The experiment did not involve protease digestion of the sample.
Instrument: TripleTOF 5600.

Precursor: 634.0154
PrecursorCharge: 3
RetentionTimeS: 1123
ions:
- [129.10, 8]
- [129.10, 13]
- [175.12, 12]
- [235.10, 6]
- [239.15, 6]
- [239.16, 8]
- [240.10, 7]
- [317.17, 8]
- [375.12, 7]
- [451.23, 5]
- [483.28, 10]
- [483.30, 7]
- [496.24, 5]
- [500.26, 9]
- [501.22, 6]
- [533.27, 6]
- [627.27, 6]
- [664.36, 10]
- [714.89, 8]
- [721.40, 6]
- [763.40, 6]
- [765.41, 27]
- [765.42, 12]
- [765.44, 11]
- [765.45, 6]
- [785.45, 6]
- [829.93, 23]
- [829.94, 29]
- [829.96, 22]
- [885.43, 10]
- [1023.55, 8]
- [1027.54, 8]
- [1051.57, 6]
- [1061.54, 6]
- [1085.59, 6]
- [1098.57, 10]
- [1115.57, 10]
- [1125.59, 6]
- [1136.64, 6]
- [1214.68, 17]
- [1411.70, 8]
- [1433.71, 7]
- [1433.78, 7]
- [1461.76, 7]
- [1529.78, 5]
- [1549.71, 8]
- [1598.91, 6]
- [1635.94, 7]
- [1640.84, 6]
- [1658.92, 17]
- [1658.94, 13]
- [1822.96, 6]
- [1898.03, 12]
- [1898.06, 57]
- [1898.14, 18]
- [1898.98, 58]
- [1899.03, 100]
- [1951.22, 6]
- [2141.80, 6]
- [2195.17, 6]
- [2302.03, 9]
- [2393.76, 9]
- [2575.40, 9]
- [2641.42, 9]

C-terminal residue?
Arginine, written R.

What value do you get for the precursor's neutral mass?
1899.024 Da, calculated as (m/z − 1.00728) × 3.

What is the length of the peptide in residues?
17 amino acid residues.

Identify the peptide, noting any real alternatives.
LQETTLVANQLREAASR (confidence 0.99)

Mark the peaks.
y1: 175.12
y5: 533.27
y12^2: 664.36
y13^2: 714.89
y14^2: 765.42
b7: 785.45
y15^2: 829.94
y16-17^2: 885.43
y9-17: 1027.54
b10: 1098.57
y10: 1115.57
y11: 1214.68
y15-18: 1640.84
y15: 1658.92

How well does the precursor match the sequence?
The m/z calculates to 634.0131, so the error is +3.7 ppm.

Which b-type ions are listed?
b7 and b10.

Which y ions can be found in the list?
y1, y5, y10, y11, y12, y13, y14 and y15.

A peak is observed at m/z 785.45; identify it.
The peak at m/z 785.45 is assigned to b7, which represents the first 7 residues (LQETTLV), charge 1+.